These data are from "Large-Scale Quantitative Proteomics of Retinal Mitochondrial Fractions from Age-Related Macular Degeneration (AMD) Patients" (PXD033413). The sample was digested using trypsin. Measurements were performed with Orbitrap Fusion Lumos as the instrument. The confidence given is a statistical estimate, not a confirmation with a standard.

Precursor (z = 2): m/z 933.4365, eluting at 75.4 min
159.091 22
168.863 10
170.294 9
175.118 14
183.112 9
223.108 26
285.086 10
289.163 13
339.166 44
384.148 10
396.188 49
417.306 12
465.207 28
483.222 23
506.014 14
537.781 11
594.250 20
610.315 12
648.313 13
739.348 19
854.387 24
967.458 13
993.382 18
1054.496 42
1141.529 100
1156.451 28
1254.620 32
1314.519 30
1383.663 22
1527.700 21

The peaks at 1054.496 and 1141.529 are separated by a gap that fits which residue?
The interval measures 87.033 and matches serine (S), residue mass 87.032.

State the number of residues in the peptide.
Its length is 16 residues.

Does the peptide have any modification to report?
Yes, record cyclisation to pyroglutamate on the N-terminus and carbamidomethylation on C14.

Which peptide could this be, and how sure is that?
(-17.03)-QVQGSEISSIDEFC(+57.02)RK (confidence 99%)

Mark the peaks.
a2+ 183.112
b3+ 339.166
b4+ 396.188
b5-H2O+ 465.207
b5+ 483.222
b6-H2O+ 594.250
y4+ 610.315
y5+ 739.348
y6+ 854.387
y7+ 967.458
y8+ 1054.496
y9+ 1141.529
y10+ 1254.620
y11+ 1383.663
y13+ 1527.700

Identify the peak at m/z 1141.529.
The identity of the m/z 1141.529 peak is y9+: the last 9 residues (SSIDEFCRK), charge 1+.

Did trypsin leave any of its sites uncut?
After R15; 1 in total.

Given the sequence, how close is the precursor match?
Error in ppm: -2.2 (calculated m/z 933.4385).